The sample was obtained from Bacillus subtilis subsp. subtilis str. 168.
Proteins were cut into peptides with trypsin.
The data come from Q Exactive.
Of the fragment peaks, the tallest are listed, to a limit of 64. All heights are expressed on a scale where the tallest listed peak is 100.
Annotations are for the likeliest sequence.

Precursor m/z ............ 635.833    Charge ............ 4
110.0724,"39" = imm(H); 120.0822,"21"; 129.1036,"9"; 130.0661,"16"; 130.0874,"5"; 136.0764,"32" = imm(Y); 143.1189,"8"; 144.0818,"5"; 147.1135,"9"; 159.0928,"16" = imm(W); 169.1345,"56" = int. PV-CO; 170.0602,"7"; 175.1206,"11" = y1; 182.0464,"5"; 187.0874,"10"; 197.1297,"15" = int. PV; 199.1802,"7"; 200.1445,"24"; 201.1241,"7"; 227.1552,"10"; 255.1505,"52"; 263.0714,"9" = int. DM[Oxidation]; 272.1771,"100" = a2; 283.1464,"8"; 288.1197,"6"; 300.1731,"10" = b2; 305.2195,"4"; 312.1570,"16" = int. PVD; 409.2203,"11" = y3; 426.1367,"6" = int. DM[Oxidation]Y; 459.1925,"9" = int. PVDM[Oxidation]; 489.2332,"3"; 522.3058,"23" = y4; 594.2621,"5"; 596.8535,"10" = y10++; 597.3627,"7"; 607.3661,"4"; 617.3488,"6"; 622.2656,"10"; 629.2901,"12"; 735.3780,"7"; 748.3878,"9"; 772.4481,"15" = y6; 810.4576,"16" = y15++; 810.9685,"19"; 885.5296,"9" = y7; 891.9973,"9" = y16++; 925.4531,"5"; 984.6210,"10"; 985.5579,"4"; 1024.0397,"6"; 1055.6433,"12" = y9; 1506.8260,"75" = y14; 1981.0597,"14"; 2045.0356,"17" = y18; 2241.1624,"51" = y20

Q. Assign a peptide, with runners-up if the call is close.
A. WLPVDM[Oxidation]YIGGAEHAVLHLLYAR
Estimated confidence: 99%

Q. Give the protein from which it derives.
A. Leucine--tRNA ligase (leuS, P36430), residues 521 to 542.

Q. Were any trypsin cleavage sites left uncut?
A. None were missed.